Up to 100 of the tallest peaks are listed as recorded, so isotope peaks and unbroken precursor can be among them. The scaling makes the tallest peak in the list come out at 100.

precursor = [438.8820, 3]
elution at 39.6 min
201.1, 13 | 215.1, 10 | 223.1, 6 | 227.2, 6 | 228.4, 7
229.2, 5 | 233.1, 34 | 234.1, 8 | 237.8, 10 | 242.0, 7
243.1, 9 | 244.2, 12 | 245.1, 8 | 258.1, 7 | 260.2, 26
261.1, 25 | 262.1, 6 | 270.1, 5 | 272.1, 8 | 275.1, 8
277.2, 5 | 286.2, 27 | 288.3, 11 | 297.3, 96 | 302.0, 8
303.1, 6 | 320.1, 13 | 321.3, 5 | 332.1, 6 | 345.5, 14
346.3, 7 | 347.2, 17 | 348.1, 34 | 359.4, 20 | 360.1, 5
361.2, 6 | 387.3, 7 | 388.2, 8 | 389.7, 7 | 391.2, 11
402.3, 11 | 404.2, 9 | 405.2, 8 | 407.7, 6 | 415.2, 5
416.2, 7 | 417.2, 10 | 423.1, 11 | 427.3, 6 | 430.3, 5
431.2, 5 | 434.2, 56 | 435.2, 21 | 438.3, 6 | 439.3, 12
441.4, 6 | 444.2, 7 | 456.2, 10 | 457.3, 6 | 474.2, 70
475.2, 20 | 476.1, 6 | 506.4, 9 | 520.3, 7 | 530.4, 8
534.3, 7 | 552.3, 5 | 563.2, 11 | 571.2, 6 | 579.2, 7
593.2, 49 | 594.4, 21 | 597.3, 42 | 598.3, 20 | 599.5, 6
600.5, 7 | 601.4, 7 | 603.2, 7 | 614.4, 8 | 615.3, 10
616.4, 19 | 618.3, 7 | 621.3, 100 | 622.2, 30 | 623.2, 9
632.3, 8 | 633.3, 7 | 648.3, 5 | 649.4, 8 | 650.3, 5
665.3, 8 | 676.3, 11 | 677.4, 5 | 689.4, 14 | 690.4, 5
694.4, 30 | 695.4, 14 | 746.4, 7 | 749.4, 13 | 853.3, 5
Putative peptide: SDRDFPYSSIK (0.99)
Elemental formula: C58H87N15O20
Calculated mass: 1313.6252 Da
Share of listed intensity explained: 38%
Backbone bonds with an ion: 6 of 10
Termini: one end was not made by the enzyme
Residues the ladder does not order: S1-D4, I10-K11
Interpreted peaks: 621.3 = b5; 474.2 = b4; 434.2 = y4; 597.3 = y5; 348.1 = y6++; 622.2 = b5 M+1; 694.4 = y6; 260.2 = y2; 435.2 = y4 M+1; 598.3 = y5 M+1; 475.2 = b4 M+1; 347.2 = y3; 695.4 = y6 M+1; 417.2 = y4-NH3; 237.8 = b4++; 456.2 = b4-H2O; 243.1 = y2-NH3; 603.2 = b5-H2O

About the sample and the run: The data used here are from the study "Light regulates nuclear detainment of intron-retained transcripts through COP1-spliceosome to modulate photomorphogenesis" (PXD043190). Biological source: Arabidopsis thaliana. Recorded for this sample: genotype: DCS5 overexpression (YFP tag); treatment: immunoprecipitation bait DCS5 (YFP tag). Enzyme used for proteolysis: trypsin. MS/MS on Orbitrap Fusion, fragmentation by HCD. Low-resolution MS/MS; allow 0.5 m/z on fragment masses.